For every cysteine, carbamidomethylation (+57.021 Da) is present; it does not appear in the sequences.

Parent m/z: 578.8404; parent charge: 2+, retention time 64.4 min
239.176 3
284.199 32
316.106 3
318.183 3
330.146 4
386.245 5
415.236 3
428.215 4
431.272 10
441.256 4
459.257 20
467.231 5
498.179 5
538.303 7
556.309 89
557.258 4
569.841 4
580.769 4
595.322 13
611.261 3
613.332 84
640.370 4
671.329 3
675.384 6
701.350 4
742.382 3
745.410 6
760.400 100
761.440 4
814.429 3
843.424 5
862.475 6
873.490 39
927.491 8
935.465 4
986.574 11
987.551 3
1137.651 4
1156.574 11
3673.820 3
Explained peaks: 284.199 b3 | 318.183 int(LFG) | 415.236 int(LFGP) | 459.257 y5 | 538.303 y6-H2O | 556.309 y6 | 569.841 prec-H2O++ | 595.322 y7-H2O | 613.332 y7 | 742.382 y8-H2O | 760.400 y8 | 873.490 y9 | 986.574 y10
Top candidate: GILLFGPPGTGK
Chance of being right: 0.98
Mods: none | Elemental formula: C55H89N13O14 | Calculated mass: 1155.6652 Da | Error: +0.9 ppm | Explained intensity: 76%

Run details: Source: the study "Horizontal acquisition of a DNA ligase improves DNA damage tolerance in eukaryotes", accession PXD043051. This one is from Adineta vaga. Experimental condition: material: whole animal soluble protein extract. Peptides were generated by digestion with trypsin. The spectra were recorded on timsTOF Pro.